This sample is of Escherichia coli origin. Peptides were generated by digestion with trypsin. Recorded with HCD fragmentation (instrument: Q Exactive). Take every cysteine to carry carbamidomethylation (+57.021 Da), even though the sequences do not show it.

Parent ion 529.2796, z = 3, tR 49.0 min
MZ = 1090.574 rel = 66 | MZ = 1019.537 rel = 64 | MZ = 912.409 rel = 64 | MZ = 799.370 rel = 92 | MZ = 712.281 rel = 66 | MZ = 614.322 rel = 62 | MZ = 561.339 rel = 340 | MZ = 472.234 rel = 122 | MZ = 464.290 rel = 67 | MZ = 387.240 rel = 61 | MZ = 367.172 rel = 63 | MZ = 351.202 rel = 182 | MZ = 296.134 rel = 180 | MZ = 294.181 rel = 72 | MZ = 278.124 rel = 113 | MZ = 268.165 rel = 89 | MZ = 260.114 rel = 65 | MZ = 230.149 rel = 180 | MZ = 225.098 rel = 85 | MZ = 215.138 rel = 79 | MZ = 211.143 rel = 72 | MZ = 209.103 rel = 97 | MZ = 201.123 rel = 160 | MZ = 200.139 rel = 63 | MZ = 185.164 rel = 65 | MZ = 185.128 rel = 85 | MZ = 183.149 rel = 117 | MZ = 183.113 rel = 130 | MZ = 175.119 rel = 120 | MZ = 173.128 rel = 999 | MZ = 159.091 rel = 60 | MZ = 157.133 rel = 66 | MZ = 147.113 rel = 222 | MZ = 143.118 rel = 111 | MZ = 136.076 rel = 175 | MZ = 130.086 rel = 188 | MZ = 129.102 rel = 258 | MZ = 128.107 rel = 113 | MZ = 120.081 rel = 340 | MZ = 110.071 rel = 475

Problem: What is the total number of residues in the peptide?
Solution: 15 amino acid residues.

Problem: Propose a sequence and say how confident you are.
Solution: SIASHATDELPLGFK, high, 99%

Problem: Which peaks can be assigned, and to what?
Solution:
110.071 imm. H
120.081 imm. F
129.102 y_1-H2O
130.086 y_1-NH3
147.113 y_1
157.133 internal IA-CO
173.128 a_2
183.113 b_2-H2O
183.149 internal LP-CO
185.128 internal IA
201.123 b_2
209.103 internal HA
211.143 internal LP
225.098 internal SH
268.165 internal PLG
278.124 internal ASH-H2O
294.181 y_2
296.134 internal ASH
351.202 y_3
367.172 internal ASHA
464.290 y_4
561.339 y_5
614.322 y_11++
912.409 b_9
1019.537 y_9
1090.574 y_10

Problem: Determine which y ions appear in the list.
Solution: y1, y2, y3, y4, y5, y9, y10 and y11.

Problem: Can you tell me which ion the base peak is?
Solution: The identity of the m/z 173.128 peak is a_2: the first 2 residues (SI), charge 1+, minus CO.

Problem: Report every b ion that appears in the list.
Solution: b2 and b9.

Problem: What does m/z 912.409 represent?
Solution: The ion observed at m/z 912.409 is b_9. It represents the first 9 residues (SIASHATDE), charge 1+.